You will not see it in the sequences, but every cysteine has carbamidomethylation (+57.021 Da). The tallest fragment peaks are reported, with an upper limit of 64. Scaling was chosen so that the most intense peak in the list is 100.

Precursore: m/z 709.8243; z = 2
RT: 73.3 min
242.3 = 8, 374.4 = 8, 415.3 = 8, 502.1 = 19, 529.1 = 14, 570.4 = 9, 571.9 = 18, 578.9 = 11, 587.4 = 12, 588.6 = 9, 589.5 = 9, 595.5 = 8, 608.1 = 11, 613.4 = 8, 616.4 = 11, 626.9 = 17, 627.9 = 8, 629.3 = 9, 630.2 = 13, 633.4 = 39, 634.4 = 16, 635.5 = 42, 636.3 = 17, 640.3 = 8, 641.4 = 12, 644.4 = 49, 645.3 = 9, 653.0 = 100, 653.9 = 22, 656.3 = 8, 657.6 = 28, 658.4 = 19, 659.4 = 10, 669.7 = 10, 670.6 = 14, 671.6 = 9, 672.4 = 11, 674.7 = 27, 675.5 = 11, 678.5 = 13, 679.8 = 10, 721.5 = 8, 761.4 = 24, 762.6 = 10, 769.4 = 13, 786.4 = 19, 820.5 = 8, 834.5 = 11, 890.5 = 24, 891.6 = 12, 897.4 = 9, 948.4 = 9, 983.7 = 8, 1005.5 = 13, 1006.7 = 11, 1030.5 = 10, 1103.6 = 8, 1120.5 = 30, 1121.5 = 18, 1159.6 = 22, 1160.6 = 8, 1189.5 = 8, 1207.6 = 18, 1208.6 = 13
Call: NPSDDEKPFEQL
Match confidence: 99%
Other candidates: none
Mods: none; Chemical formula: C61H91N15O24; Intensity explained: 49%; Cleavages seen: 10 of 11; Order not fixed by the main ion series: P8-F9
Annotated peaks:
y2-H2O 242.3
b5 529.1
a6 630.2
y5 633.4
y5 iso1 634.4
b6-H2O 640.3
b11(2+) 644.4
y11(2+) 653.0
y6 761.4
y6 iso1 762.6
b7 786.4
y7 890.5
y7 iso1 891.6
y8 1005.5
y8 iso1 1006.7
b9 1030.5
y9-NH3 1103.6
y9 1120.5
y9 iso1 1121.5
b10 1159.6
b10 iso1 1160.6
y10-H2O 1189.5
y10 1207.6
y10 iso1 1208.6

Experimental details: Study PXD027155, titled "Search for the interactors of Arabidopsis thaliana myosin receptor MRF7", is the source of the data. The specimen is from Arabidopsis thaliana. Sample conditions: strain: Col-0; material: whole seedlings; genotype: overexpression of GFP-ΔMRF7 (lacking DUF593); treatment: GFP-Trap pull-down; time: 2 weeks; medium: half-strength MS agar; extract: GFP-Trap co-immunoprecipitate, in-gel trypsin digest. Proteins were cut into peptides with trypsin. MS2 spectra: CID, acquired on LTQ Orbitrap Velos. MS2 resolution: low (0.5 m/z tolerance).